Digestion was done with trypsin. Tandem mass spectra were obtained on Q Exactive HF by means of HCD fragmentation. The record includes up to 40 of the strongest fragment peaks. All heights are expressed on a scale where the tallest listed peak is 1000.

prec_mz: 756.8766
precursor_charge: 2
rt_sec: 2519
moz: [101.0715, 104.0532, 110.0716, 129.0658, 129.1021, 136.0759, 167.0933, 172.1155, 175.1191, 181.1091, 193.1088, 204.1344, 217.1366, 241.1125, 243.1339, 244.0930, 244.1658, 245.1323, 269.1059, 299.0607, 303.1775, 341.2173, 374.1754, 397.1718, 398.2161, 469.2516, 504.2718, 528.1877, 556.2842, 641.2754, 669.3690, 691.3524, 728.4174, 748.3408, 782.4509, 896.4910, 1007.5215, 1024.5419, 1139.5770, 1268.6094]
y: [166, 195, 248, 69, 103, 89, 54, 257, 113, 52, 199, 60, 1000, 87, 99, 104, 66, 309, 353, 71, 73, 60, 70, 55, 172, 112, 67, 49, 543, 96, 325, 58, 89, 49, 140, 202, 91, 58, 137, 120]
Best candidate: MLEDQNLISAH[+57.0215]GK
Match probability: 0.75
Also possible: something else, 0.25
Peaks accounted for: 101.07 = imm. Q; 104.05 = imm. M; 110.07 = imm. H; 129.10 = y1-18; 204.13 = y2; 217.14 = a2; 243.13 = internal-LE; 244.09 = internal-DQ; 245.13 = b2; 341.22 = internal-NLI; 374.18 = b3; 398.22 = y3; 469.25 = y4; 504.27 = y9-17^2; 556.28 = y5; 669.37 = y6; 691.35 = y12^2; 782.45 = y7; 896.49 = y8; 1007.52 = y9-17; 1024.54 = y9; 1139.58 = y10; 1268.61 = y11